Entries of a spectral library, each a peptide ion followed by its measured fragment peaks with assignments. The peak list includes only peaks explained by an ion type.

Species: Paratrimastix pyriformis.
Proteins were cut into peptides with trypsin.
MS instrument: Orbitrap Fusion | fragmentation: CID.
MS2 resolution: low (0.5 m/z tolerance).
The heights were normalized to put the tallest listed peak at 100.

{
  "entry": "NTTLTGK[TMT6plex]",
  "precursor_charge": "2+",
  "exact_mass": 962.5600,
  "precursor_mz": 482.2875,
  "mz": [188.19,216.18,299.18,317.22,365.78,374.74,376.31,412.24,425.27,430.19,431.10,433.36,434.31,473.29,513.23,531.31,534.31,535.40,570.25,647.46,748.49],
  "rel": [3,18,7,6,10,6,8,39,2,22,2,55,3,100,14,24,83,5,2,24,21],
  "assignment": ["a(2)","b(2)","b(3)-H2O","b(3)","y(5)-H2O²⁺","y(5)²⁺","y(1)","b(4)-H2O","y(6)²⁺","b(4)","b(4)+i","y(2)","y(2)+i","p-H2O²⁺","b(5)-H2O","b(5)","y(3)","y(3)+i","b(6)-H2O","y(4)","y(5)"]
}
Confidence: 99%

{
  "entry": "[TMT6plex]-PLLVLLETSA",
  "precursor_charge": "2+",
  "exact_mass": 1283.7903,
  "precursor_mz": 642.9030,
  "mz": [278.23,407.25,553.37,633.78,652.44,765.60,878.65,879.70,1007.69,1108.79],
  "rel": [12,22,13,100,21,23,36,6,37,9],
  "assignment": ["y(3)","y(4)","b(3)","p-H2O²⁺","b(4)","b(5)","b(6)","b(6)+i","b(7)","b(8)"]
}
Confidence: 99%

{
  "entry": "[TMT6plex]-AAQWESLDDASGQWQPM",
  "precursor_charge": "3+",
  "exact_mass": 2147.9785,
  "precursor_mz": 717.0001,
  "mz": [247.18,372.19,375.22,500.27,561.17,614.47,623.21,649.75,658.78,686.51,693.30,702.42,746.36,794.85,815.37,833.36,878.92,887.95,902.63,943.12,952.02,1015.55,1019.34,1130.58,1134.49,1245.72,1316.76,1403.88,1588.85],
  "rel": [47,4,8,27,10,15,18,7,45,10,7,59,21,19,21,19,10,100,11,27,66,12,5,7,7,5,14,10,10],
  "assignment": ["y(2)","b(2)","y(3)","b(3)","y(4)","b(9)-H2O²⁺","b(9)²⁺","b(10)-H2O²⁺","b(10)²⁺","b(4)","b(11)-H2O²⁺","b(11)²⁺","y(6)","b(13)²⁺","b(5) or y(7)-H2O","y(7)","b(14)-H2O²⁺","b(14)²⁺","b(6)","b(15)-H2O²⁺","b(15)²⁺","b(7)","y(9)","b(8)","y(10)","b(9)","b(10)","b(11)","b(13)"]
}
Confidence: 99%

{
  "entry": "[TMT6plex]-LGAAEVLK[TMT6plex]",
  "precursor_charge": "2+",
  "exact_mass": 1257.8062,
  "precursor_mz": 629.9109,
  "mz": [376.33,400.28,471.33,489.19,588.35,589.52,620.89,643.40,671.31,717.32,770.46,788.48,859.52,883.55,916.54],
  "rel": [45,15,28,43,100,21,39,16,43,26,26,35,13,32,60],
  "assignment": ["y(1)","b(2)","b(3)","y(2)","y(3)","y(3)+i","p-H2O²⁺","a(5)","b(5)","y(4)","b(6)","y(5)","y(6)","b(7)","y(7)"]
}
Confidence: 99%

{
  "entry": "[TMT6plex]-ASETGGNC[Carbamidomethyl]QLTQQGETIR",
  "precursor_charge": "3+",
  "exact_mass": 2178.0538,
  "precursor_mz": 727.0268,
  "mz": [389.32,390.37,466.70,503.84,517.29,518.32,523.25,558.95,567.85,575.28,576.28,578.39,587.35,618.26,624.40,657.37,658.56,666.03,667.47,674.91,703.38,732.45,738.95,802.96,831.63,846.36,887.13,896.05,915.56,932.54,937.51,946.63,994.29,1003.12,1006.37,1045.60,1134.58,1173.61,1247.70,1248.69,1348.74,1476.82],
  "rel": [36,4,9,27,11,14,6,12,18,58,8,5,7,11,100,10,4,24,11,47,45,4,5,46,64,17,14,29,9,46,22,16,83,15,9,12,14,5,21,6,9,4],
  "assignment": ["y(3)","y(3)+i","y(8)²⁺","b(8)²⁺","b(3)","y(4)","y(9)²⁺","b(9)-H2O²⁺","b(9)²⁺","y(5)","y(5)+i","y(10)-H2O²⁺","y(10)²⁺","b(4)","b(10)²⁺","b(5)-H2O","b(5)-H2O+i","b(11)-H2O²⁺","y(11)²⁺","b(11)²⁺","y(6)","b(6)","b(12)²⁺","b(13)²⁺","b(14)²⁺ or y(7)","b(7)","b(15)-H2O²⁺","b(15)²⁺","y(8)-NH3","y(8)","b(16)-H2O²⁺","b(16)²⁺","b(17)-H2O²⁺","b(17)²⁺","b(8)","y(9)","b(9)","y(10)","b(10)","b(10)+i","b(11)","b(12)"]
}
Confidence: 99%

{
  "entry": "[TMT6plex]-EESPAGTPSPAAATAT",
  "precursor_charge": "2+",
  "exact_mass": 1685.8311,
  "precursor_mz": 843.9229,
  "mz": [274.18,292.11,363.30,488.24,575.27,602.39,689.29,743.28,744.09,786.33,787.30,800.39,834.92,887.32,901.52,944.45,1085.55,1112.56,1253.66,1324.72,1395.85],
  "rel": [4,2,2,3,6,7,9,8,2,19,2,3,100,3,32,4,9,4,5,6,14],
  "assignment": ["y(3)-H2O","y(3)","y(4)","b(2)","b(3)","y(7)","y(8)","b(5)","b(5)+i","y(9)","y(9)+i","b(6)","p-H2O²⁺","y(10)","b(7)","y(11)","b(9)","y(13)","b(11)","b(12)","b(13)"]
}
Confidence: 99%